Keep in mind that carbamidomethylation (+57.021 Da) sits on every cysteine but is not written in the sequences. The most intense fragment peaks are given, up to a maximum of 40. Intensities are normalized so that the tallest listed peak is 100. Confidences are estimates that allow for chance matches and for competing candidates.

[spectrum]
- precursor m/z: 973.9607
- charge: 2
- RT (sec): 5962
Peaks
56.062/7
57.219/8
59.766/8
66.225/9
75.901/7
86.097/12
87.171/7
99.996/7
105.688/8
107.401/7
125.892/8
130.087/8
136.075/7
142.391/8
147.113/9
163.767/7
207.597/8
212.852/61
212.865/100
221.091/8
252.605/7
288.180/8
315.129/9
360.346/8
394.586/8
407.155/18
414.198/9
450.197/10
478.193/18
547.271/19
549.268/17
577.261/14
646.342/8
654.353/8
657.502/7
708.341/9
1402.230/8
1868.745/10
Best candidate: YGADAVSYQFAQVGDDLK (prob. 90%)
PTMs: none
Chemical formula: C87H127N21O30
Theoretical neutral mass: 1945.9058 Da
Protein match: VWFA domain-containing protein (CNAG_02585, J9VI43)
Taxon: Cryptococcus neoformans
Peak assignments: {"y5+": 547.271, "b5+": 478.193, "b4+": 407.155, "a6+": 549.268, "b6+": 577.261, "Imm-L/I": 86.097, "a5+": 450.197, "y1+": 147.113, "int. GADA": 315.129, "b2+": 221.091, "y1-NH3+": 130.087, "y6+": 646.342, "Imm-Y": 136.075}

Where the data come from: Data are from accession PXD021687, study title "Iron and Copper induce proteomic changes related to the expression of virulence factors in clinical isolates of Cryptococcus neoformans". Biological source: Cryptococcus neoformans VNI. Sample conditions: strain: clinical isolate 2807 (VNI); material: cytoplasmic protein extract of yeast cells; medium: minimal medium. The protease here was trypsin. Instrument for these spectra: Q Exactive HF.